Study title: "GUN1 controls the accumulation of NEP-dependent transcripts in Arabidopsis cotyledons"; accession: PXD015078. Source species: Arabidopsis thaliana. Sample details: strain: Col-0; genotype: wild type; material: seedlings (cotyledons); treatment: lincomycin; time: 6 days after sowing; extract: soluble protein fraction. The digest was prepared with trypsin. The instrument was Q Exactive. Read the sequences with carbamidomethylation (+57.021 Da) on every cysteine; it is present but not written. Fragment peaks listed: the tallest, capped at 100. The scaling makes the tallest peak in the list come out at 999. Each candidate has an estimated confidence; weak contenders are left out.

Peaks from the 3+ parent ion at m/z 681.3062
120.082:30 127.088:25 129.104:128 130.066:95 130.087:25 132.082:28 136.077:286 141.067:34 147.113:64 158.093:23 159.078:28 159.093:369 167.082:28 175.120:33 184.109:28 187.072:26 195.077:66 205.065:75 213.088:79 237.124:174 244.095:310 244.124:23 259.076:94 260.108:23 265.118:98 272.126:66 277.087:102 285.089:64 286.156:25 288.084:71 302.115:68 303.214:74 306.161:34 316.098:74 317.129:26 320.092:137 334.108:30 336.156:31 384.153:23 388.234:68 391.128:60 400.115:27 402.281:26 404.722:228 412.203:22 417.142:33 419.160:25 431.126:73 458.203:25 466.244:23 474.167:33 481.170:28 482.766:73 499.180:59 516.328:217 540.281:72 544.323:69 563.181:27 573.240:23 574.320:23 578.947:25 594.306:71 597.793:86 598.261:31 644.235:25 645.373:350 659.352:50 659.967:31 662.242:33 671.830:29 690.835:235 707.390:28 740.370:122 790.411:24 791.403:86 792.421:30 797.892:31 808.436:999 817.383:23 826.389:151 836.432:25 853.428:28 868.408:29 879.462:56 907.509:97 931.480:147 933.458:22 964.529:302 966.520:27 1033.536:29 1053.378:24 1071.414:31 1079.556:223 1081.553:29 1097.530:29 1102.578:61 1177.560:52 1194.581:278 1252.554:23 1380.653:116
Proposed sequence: GGEM[Oxidation]GDVWDDGVYENVRK (prob. 99%)
Modifications: oxidation on M4
Explained intensity: 74%
Bond coverage: 15 of 17
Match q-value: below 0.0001
Observed mass: 2040.897 Da
Peak assignments: 129.104: y1-H2O; 130.087: y1-NH3; 136.077: imm(Y); 147.113: y1; 159.078: internal GE-CO; 159.093: imm(W); 187.072: internal GE; 205.065: internal M[Oxidation]G; 244.095: b3; 259.076: internal EM[Oxidation]-H2O; 272.126: internal GDV; 277.087: internal EM[Oxidation]; 286.156: internal VW; 288.084: internal DDG; 302.115: internal WD; 303.214: y2; 316.098: internal GEM[Oxidation]-H2O; 320.092: internal M[Oxidation]GD; 334.108: internal GEM[Oxidation]; 384.153: b5-CH4SO; 391.128: b4; 402.281: y3; 404.722: y6²⁺; 417.142: internal WDD; 419.160: internal M[Oxidation]GDV; 458.203: internal GDVW; 474.167: internal WDDG; 482.766: y8²⁺; 499.180: b6-CH4SO; 516.328: y4; 540.281: y9²⁺; 563.181: b6; 597.793: y10²⁺; 644.235: b7-H2O; 645.373: y5; 662.242: b7; 690.835: y11²⁺; 740.370: y12²⁺; 791.403: y6-NH3; 797.892: y13²⁺; 808.436: y6; 817.383: y14-H2O²⁺; 826.389: y14²⁺; 907.509: y7; 964.529: y8; 1071.414: b11-CH4SO; 1079.556: y9; 1177.560: y10-NH3; 1194.581: y10; 1380.653: y11